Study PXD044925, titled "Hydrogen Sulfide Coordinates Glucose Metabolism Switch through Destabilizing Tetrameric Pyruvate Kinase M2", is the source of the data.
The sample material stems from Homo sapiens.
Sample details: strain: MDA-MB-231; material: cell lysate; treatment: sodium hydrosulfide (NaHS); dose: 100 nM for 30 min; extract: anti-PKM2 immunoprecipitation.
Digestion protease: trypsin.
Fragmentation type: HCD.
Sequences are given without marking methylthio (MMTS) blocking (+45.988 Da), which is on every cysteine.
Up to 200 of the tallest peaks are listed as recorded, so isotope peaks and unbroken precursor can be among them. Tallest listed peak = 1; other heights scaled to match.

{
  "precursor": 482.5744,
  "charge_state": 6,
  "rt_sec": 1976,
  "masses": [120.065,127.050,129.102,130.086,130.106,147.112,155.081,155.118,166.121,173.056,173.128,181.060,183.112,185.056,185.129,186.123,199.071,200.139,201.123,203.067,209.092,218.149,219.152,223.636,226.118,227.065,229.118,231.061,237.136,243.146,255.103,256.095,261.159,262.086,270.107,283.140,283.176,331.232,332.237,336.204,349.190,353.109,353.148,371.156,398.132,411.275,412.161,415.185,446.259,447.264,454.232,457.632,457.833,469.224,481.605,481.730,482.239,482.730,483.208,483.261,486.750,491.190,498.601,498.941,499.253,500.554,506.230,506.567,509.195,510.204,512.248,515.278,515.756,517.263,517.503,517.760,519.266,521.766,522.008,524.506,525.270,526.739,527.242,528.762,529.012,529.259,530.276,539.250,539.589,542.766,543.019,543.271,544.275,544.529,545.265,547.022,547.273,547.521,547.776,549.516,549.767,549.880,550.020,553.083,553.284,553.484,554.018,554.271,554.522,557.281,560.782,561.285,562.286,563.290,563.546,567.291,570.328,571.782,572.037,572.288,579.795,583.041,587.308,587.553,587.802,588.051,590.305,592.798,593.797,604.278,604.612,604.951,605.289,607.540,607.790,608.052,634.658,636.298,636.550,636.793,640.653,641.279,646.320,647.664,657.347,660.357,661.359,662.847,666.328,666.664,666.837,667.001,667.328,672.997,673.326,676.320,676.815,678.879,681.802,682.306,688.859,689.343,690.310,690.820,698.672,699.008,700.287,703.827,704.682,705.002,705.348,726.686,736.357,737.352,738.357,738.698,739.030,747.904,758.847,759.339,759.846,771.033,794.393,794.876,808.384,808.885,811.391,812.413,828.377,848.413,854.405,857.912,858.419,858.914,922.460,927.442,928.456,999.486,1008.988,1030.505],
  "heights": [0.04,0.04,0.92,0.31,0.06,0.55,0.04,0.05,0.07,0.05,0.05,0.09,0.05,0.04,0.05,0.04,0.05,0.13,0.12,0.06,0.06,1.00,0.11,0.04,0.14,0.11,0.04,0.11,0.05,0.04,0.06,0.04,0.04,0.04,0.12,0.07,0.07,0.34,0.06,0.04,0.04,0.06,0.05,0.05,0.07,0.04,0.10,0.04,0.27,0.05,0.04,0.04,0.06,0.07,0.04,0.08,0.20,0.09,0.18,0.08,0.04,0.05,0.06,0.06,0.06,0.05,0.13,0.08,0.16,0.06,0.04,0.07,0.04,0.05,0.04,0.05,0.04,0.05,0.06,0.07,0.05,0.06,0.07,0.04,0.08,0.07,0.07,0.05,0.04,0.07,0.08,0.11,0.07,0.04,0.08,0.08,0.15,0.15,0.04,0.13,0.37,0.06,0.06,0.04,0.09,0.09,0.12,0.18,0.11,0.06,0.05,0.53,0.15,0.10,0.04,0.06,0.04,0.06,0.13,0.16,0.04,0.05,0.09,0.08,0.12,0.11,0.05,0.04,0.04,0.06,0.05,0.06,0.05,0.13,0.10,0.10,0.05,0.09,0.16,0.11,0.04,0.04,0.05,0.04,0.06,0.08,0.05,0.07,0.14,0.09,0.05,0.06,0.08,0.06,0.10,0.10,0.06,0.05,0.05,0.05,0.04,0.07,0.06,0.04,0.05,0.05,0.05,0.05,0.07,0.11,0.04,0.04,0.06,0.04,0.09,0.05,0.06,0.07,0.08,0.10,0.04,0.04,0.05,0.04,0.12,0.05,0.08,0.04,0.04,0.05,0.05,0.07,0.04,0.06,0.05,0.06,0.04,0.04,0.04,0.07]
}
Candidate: EDGNKPGKEDGNGVHVVKPGDTVN(deam)DIAK
Conf.: 90%
Lower-ranked matches: none
Theoretical neutral mass: 2889.4104 Da | Precursor error: -2.7 ppm | Intensity explained: 38% | Bond coverage: 10 of 27 | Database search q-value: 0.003 | Organism: Staphylococcus aureus | Measured neutral mass: 2889.403 Da | Residues whose order the peaks leave open: E1-P6, G7-V14, H15-V17, P19-T22
Fragment annotation:
y2: 218.149
y1-H2O: 129.102
y1: 147.112
y5: 561.285
y3: 331.232
y1-NH3: 130.086
y4: 446.259
y5 isotope: 562.286
y2-H2O: 200.139
y2-NH3: 201.123
internal-PGD: 270.107
b8-H2O: 808.384
y5-H2O: 543.271
y2 isotope: 219.152
b2-H2O: 227.065
b15-NH3++: 759.339
y5 2nd isotope: 563.290
b15-H2O++: 758.847
y6: 660.357
internal-KPG: 283.176
y3++: 166.121
b4-H2O: 398.132
b17-H2O++: 857.912
b9-H2O++: 469.224
y5-H2O isotope: 544.275
y10: 1030.505
internal-PGKED: 527.242
y1-H2O isotope: 130.106
b14-H2O++: 690.310
b10-H2O++: 526.739
y14+++: 498.601
b17-H2O++ 2nd isotope: 858.914
y3 isotope: 332.237
y4 isotope: 447.264
y6 isotope: 661.359
internal-PGDT: 371.156
b6: 641.279
b20-NH3++: 999.486
y4++: 223.636
y11++: 579.795
internal-VHV: 336.204
b17-H2O++ isotope: 858.419
y10++: 515.756
b15-NH3++ isotope: 759.846